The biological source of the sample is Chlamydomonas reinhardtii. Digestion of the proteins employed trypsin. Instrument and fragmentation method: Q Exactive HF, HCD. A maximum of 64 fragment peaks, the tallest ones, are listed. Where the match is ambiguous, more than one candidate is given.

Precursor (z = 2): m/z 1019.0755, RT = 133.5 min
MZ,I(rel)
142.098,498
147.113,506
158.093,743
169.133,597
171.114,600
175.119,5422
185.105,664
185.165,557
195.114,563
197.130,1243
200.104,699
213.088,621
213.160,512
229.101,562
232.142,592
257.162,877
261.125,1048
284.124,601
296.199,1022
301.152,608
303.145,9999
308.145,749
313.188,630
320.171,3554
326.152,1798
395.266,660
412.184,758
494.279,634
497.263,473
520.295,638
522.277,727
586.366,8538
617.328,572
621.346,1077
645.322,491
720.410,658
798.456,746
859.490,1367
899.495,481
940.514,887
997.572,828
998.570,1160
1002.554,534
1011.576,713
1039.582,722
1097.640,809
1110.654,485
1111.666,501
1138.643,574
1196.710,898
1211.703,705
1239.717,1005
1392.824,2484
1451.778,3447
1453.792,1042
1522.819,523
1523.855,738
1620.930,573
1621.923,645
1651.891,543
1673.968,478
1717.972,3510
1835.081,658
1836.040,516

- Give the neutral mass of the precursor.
  2036.136 Da, found by subtracting 1.00728 from the m/z and multiplying the difference by 2.

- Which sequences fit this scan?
  YRPPMPVVVVTPDAQLVR
Estimated probability: 99%

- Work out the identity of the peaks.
  y1 +R: 175.119
y5: 586.366
y7 +PD: 798.456
y8 +T: 899.495
y9 +V: 998.570
y10 +V: 1097.640
y11 +V: 1196.710
y13 +PV: 1392.824
y14 +M: 1523.855
y15 +P: 1620.930
y16 +P: 1717.972
y16++: 859.490
b2 +YR: 320.171
b5 +PPM: 645.322
b8 +PVV: 940.514
b9 +V: 1039.582
b9++: 520.295
b10 +V: 1138.643
b11 +T: 1239.717
b13 +PD: 1451.778
b14 +A: 1522.819
y1-NH3: 158.093
y2-NH3: 257.162
b2-NH3: 303.145
b4-NH3: 497.263
a5: 617.328
a10: 1110.654
a11: 1211.703
int(PV-CO): 169.133
int(LV-CO): 185.165
int(PP): 195.114
int(PV): 197.130
int(AQ): 200.104
int(PD): 213.088
int(LV): 213.160
int(PM): 229.101
int(PDA): 284.124
int(PVV): 296.199
int(AQL): 313.188
int(PVVV): 395.266
int(PDAQ): 412.184
int(PPMPV): 522.277
int(PPMPVV): 621.346
a10 isotope: 1111.666
y15 isotope: 1621.923

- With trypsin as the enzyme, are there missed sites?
  No missed sites.

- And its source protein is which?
  Pyruvate kinase (CHLRE_05g234700v5, A0A2K3DST4), residues 1133 to 1150.

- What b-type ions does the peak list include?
  b2, b5, b8, b9, b10, b11, b13 and b14.